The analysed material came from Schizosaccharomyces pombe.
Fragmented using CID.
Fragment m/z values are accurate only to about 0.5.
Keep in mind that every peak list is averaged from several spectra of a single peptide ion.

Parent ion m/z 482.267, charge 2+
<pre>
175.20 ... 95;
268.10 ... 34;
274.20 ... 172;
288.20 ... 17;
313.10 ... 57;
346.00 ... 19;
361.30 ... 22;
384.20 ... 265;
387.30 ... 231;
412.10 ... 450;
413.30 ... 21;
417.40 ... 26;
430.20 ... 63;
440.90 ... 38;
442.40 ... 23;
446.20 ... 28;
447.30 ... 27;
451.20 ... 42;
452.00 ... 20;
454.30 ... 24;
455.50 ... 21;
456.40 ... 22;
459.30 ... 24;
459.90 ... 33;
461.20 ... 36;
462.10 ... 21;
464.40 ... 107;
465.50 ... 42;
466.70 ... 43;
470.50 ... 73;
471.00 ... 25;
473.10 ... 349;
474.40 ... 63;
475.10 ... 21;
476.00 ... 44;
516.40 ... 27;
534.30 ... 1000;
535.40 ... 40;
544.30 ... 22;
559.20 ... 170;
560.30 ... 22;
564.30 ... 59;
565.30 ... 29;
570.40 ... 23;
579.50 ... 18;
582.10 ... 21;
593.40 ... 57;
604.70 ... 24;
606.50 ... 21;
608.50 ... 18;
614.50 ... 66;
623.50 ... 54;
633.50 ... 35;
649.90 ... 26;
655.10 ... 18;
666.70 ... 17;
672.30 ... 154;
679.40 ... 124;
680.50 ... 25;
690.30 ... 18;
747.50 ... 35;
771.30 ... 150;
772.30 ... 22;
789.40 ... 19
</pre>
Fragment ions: [(175.20, "y1 +R"), (274.20, "y2 +V"), (387.30, "y3 +L"), (534.30, "y4 +F"), (633.50, "y5 +V"), (747.50, "y6 +N"), (430.20, "b4"), (789.40, "b7 +FLV"), (313.10, "b3-H2O"), (412.10, "b4-H2O"), (559.20, "b5-H2O"), (672.30, "b6-H2O"), (771.30, "b7-H2O"), (473.10, "precursor-H2O++"), (413.30, "b4-H2O M+1"), (535.40, "y4 M+1")]
Assignment: ESNVFLVR (near certain)
Modifications: none; Molecular formula: C43H70N12O13; Calculated mass: 962.5185 Da; Protein's organism: Schizosaccharomyces pombe